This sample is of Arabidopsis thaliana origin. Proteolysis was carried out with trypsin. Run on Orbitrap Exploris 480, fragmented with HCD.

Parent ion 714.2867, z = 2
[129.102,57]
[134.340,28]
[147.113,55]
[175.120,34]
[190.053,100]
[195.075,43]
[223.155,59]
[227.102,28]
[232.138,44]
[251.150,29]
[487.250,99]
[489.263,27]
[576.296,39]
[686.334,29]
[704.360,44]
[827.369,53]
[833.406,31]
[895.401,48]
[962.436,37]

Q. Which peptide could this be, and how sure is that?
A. (+42.01)-M(+15.99)EM(+15.99)EEGASGVGEK, 99%

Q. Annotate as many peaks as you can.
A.
y1-H2O 129.102
y1 147.113
b1 190.053
y5 489.263
y6 576.296
y8-H2O 686.334
y8 704.360
y9 833.406
y10 962.436